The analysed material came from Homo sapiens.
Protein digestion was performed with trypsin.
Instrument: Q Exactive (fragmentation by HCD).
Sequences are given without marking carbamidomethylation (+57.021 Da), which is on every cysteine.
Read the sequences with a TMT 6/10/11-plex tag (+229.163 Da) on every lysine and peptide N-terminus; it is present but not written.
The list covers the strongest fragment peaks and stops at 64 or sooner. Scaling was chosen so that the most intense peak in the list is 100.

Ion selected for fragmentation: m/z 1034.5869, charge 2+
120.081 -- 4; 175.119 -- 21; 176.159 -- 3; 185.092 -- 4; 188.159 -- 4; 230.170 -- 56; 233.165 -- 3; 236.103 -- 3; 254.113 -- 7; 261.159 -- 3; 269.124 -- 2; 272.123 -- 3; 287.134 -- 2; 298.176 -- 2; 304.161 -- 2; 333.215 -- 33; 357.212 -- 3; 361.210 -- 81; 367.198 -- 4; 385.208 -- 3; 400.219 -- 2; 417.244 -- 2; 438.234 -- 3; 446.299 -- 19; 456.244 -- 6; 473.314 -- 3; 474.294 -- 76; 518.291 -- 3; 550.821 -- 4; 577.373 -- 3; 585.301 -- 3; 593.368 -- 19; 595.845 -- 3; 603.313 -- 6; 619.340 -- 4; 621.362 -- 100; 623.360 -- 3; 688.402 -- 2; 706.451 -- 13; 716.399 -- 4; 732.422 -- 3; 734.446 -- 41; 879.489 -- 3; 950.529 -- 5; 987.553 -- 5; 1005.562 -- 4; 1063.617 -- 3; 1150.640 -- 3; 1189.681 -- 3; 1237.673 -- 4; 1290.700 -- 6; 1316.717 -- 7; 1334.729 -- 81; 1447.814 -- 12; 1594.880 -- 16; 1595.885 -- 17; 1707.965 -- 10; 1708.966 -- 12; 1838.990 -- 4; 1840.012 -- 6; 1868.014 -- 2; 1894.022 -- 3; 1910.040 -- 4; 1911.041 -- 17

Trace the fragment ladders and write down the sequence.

Precursor (2+) at m/z 1034.5869: neutral mass 2067.159 Da.

The y series is read from the C-terminus and starts from water plus a proton (19.018):
y1 175.119: +156.101 = R
y2 304.161: +129.042 = E
y3 417.244: +113.083 = L/I
y4 518.291: +101.047 = T
y5 619.340: +101.049 = T
y6 732.422: +113.082 = L/I
y7 879.489: +147.067 = F
y8 950.529: +71.040 = A
y9 1063.617: +113.088 = L/I
y10 1150.640: +87.023 = S
y11 1237.673: +87.033 = S
y12 1334.729: +97.056 = P
y13 1447.814: +113.085 = L/I
y14 1594.880: +147.066 = F
y15 1707.965: +113.085 = L/I
Beyond the last y ion, up to the whole peptide (MH+): 360.20 = M with the terminal +229.16

For the b series, read from the N-terminus and start from a proton (1.007):
b1 361.210: +360.203 = M with the terminal +229.16
b2 474.294: +113.084 = L/I
b3 621.362: +147.068 = F
b4 734.446: +113.084 = L/I
b ion 1005.562: +271.116 = perhaps D + R (order unknown)
b ion 1189.681: +184.119 = perhaps A + L/I (order unknown)

Answer: the peptide is MIFIPSSIAFLTTLER, with calculated mass 2067.164 Da. The masses do not tell L from I, so that choice is not read from the ladders.

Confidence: very strong, 99%
Peaks accounted for: {"immonium F": 120.081, "y1": 175.119, "PS internal": 185.092, "intact tag": 230.170, "IF-28 internal": 233.165, "PSS-18 internal": 254.113, "IF internal": 261.159, "PSS internal": 272.123, "y2-17": 287.134, "IPS internal": 298.176, "y2": 304.161, "a1": 333.215, "b1": 361.210, "IPSS internal": 385.208, "y3-17": 400.219, "y3": 417.244, "a2": 446.299, "PSSIA internal": 456.244, "b2": 474.294, "y4": 518.291, "a3": 593.368, "PSSIAF internal": 603.313, "y5": 619.340, "b3": 621.362, "a4": 706.451, "y6": 732.422, "b4": 734.446, "y7": 879.489, "y8": 950.529, "b7-18": 987.553, "b7": 1005.562, "y9": 1063.617, "y10": 1150.640, "b9": 1189.681, "y11": 1237.673, "y12-18": 1316.717, "y12": 1334.729, "y13": 1447.814, "y14": 1594.880, "y14 iso1": 1595.885, "y15": 1707.965, "y15 iso1": 1708.966}